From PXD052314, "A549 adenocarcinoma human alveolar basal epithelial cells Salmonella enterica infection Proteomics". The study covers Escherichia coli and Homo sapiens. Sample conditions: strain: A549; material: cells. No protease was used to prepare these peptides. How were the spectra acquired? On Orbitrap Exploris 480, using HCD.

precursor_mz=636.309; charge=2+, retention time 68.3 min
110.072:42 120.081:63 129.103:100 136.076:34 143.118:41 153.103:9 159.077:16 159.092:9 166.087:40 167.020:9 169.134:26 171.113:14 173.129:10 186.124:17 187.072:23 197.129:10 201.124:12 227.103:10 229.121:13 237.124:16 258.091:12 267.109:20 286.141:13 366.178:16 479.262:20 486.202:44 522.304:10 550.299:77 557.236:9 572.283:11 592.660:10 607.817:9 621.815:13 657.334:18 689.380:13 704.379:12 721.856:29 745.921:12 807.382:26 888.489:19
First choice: HEVLAPGCLDAF
Est. probability: 0.99
Could also be: none
Chemical formula: C57H86N14O17S
Matched intensity: 45%
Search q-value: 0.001
Protein's organism: Homo sapiens
Neutral mass: 1270.603 Da
Order not fixed by the main ion series: H1-E2, P6-G7, L9-D10
Ion assignments: 110.072 -> imm(H); 120.081 -> imm(F); 166.087 -> y1; 237.124 -> y2; 258.091 -> PGC internal; 267.109 -> b2; 366.178 -> b3; 479.262 -> b4; 486.202 -> PGCLD internal; 522.304 -> a5; 550.299 -> b5; 557.236 -> PGCLDA internal; 704.379 -> b7; 807.382 -> b8